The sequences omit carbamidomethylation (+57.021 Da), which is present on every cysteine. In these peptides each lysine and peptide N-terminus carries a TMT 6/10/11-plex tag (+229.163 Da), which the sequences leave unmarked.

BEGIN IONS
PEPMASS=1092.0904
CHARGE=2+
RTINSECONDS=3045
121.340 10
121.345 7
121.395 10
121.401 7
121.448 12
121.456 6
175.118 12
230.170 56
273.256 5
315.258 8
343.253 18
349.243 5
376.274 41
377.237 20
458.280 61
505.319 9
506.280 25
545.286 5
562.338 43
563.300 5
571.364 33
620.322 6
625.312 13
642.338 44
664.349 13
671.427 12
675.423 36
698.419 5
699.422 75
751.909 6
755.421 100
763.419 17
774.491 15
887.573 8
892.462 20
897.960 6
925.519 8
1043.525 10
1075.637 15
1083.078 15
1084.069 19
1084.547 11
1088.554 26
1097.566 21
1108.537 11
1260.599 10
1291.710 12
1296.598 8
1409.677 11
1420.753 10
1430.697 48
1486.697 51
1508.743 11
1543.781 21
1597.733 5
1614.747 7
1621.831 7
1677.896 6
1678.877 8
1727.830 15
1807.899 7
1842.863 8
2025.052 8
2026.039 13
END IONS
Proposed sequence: FEGTVESEGMLVLGEK
Estimated confidence: firm, 99%
Formula: C91[13C]8H161N19[15N]2O31S
Calculated mass: 2182.1597 Da
Precursor mass error: +3.0 ppm
Intensity explained: 37%
Bond coverage: 13 of 15
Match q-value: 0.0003
Precursor neutral mass: 2182.166 Da
Residues the ladder does not order: S7-E8, G9-M10
Fragment annotation: intact tag (230.170), y3 (562.338), y1 (376.274), y4 (675.423), b2 (506.280), b1 (377.237), b6 (892.462), b5 (763.419), precursor-18^2+ (1083.078), y5 (774.491), y8 (1075.637), b4 (664.349), y10 (1291.710), b11 (1409.677), b12 (1508.743), b8 (1108.537), y11 (1420.753), y2 (505.319), b10 (1296.598), y6 (887.573), b15 (1807.899), b13 (1621.831), y14 (1677.896), y12-17^2+ (751.909), a1 (349.243), b3 (563.300), b3-18 (545.286)
Probably co-isolated: LDIQPEGDFADLPPICR, charge 2, m/z 1093.06; its peaks: y1 (175.118), b2 (458.280), b3 (571.364), y5 (642.338), b4 (699.422), y6 (755.421), b6 (925.519), y9 (1088.554), b8 (1097.566), y11 (1260.599), b11 (1430.697), y13 (1486.697), b12 (1543.781), y14 (1614.747), y15 (1727.830), y16 (1842.863)

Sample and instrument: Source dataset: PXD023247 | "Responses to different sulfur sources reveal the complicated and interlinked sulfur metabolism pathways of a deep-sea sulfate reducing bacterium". Sample source (organism): Oceanidesulfovibrio marinus. The sample: run type: fraction series; strain: CS1; material: cells. The proteins were cleaved with trypsin. The peptide ions were fragmented by HCD; the mass spectrometer was Q Exactive Plus.